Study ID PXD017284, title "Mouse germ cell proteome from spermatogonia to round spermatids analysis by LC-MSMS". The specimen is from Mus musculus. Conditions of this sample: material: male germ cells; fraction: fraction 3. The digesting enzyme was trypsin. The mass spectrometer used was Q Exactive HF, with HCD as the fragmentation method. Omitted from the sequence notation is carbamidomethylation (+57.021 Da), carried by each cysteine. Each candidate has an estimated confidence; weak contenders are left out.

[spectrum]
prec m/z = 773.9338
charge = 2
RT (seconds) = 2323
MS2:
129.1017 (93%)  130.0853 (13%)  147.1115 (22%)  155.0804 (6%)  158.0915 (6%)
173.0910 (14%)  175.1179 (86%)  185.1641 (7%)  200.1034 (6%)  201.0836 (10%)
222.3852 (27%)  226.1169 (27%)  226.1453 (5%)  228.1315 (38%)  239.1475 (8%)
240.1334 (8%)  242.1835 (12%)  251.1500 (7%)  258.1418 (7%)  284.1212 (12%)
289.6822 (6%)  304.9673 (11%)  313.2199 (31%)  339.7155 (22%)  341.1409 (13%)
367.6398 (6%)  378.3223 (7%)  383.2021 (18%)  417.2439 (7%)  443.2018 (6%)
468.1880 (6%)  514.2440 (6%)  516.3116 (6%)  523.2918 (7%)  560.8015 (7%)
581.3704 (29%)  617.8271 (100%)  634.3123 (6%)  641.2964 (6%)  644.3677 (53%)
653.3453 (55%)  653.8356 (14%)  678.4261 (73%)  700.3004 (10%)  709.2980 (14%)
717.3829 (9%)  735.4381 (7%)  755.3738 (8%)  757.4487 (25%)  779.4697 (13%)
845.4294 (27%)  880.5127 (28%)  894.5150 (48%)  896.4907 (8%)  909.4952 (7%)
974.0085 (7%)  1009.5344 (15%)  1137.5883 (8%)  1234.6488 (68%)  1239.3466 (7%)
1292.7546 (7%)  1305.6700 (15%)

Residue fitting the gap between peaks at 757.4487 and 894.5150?
Observed difference: 137.0663. Matching residue: histidine (H). Residue mass: 137.0589.

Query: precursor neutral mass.
1545.853 Da, i.e. (m/z − 1.00728) × 2.

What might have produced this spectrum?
{"IKAPQDHIGAVLER": "very strong"}

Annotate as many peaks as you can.
175.1179 [y1+], 417.2439 [y3+], 516.3116 [y4+], 644.3677 [y6+], 757.4487 [y7+], 894.5150 [y8+], 1009.5344 [y9+], 1137.5883 [y10+], 1234.6488 [y11+], 617.8271 [y11++], 1305.6700 [y12+], 653.3453 [y12++], 717.3829 [y13++], 242.1835 [b2+], 313.2199 [b3+], 158.0915 [y1-NH3+], 226.1169 [PQ internal], 228.1315 [GAV internal], 251.1500 [HI internal], 341.1409 [PQD internal]

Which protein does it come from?
Nucleolar GTP-binding protein 2 (Gnl2, Q99LH1), residues 387 to 400.

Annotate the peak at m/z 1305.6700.
The ion at m/z 1305.6700 is y12+, corresponding to the last 12 residues (APQDHIGAVLER), charge 1+.

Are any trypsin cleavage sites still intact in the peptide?
1, C-terminal to K2.

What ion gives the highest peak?
The ion at m/z 617.8271 is y11++, corresponding to the last 11 residues (PQDHIGAVLER), charge 2+.